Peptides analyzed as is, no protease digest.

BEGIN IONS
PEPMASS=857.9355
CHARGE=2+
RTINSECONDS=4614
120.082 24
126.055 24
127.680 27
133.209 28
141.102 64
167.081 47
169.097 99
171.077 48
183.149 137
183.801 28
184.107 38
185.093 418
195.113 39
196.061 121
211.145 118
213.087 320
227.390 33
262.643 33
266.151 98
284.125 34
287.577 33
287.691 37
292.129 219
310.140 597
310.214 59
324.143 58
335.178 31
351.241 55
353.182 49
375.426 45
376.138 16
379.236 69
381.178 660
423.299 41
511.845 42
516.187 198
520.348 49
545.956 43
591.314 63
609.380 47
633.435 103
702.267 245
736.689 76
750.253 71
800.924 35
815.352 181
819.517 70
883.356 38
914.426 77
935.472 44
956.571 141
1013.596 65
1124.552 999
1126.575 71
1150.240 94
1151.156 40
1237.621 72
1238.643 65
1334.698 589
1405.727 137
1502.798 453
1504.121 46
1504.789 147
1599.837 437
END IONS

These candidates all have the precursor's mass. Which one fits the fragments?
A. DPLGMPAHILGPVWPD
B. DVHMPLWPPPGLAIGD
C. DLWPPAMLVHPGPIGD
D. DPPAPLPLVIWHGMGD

(D)

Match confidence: 99%
Matched peaks:
- internal-PA-CO, 141.102
- internal-PA, 169.097
- internal-PL-CO, 183.149
- a2, 185.093
- internal-PP, 195.113
- internal-PL, 211.145
- b2, 213.087
- internal-PPA, 266.151
- b3-H2O, 292.129
- b3, 310.140
- internal-PLV, 310.214
- internal-WH, 324.143
- a4, 353.182
- internal-PAPL, 379.236
- b4, 381.178
- internal-LPLV, 423.299
- y5, 516.187
- internal-PLPLV, 520.348
- b6, 591.314
- internal-PLVIW, 609.380
- internal-PLPLVI, 633.435
- y6, 702.267
- y7, 815.352
- y8, 914.426
- b10, 1013.596
- y10, 1124.552
- y12, 1334.698
- y13, 1405.727
- y15, 1599.837